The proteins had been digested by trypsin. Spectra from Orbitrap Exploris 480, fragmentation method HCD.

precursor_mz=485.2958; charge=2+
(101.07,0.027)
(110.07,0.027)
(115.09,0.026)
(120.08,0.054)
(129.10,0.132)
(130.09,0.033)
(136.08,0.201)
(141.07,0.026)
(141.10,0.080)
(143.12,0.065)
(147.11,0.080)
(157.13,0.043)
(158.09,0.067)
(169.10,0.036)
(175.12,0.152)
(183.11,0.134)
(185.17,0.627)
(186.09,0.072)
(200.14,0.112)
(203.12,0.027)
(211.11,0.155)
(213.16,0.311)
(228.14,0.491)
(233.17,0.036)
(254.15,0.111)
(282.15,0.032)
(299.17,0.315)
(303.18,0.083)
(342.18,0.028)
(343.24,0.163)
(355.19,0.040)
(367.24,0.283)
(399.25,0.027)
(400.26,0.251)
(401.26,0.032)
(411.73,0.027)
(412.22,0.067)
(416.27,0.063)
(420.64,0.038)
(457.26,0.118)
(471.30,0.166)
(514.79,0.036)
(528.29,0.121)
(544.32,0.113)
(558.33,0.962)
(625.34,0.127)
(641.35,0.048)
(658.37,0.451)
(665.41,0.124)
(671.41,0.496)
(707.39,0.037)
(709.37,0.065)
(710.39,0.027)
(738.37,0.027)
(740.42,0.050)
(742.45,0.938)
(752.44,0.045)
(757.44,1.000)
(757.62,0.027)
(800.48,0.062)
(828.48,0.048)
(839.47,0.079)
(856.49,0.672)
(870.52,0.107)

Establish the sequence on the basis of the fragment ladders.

Given a precursor m/z of 485.2958 and a charge of 2+, the neutral mass equals 968.577 Da.

The y ladder begins at 19.018 (water plus a proton) and is read from the C-terminus:
y1 147.11: +128.09 = K
y3 343.24: +196.13 = a gap that could be P + V
y4 400.26: +57.02 = G
y5 471.30: +71.04 = A
y6 558.33: +87.03 = S
y7 671.41: +113.08 = L/I
y8 742.45: +71.04 = A
y9 856.49: +114.04 = N
Delta (MH+ - last y): 113.09 = L/I

From a start of one proton (1.007), the b ions read from the N-terminal end:
b2 228.14: +227.13 = a gap that could be A + R, or L/I + N, or Q + V
b3 299.17: +71.03 = A

That gives LNALSAG[196.13]K; these steps do not settle the rest. L stands for leucine or isoleucine, which have the same mass.

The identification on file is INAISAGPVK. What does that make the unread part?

The gap of 196.13 is PV, calculated 196.121.
Peptide mass: 968.565 Da (calculated).

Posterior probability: 99%
Fragment matches: y6+ (558.33), y8+ (742.45), y9+ (856.49), y7+ (671.41), b2+ (228.14), b3+ (299.17), y4+ (400.26), y5+ (471.30), y3+ (343.24), b2-NH3+ (211.11), y1-H2O+ (129.10), a2+ (200.14), internal GPV (254.15), y1+ (147.11), y9-NH3+ (839.47), internal NA (186.09), internal NA-CO (158.09), y1-NH3+ (130.09), b3-NH3+ (282.15)
Probable second peptide in the scan: VIVNQLQR, charge 2, m/z 485.30; its peaks: y1+ (175.12), b2+ (213.16), y2+ (303.18), y3+ (416.27), y4+ (544.32), y5+ (658.37), y6+ (757.44), y7+ (870.52)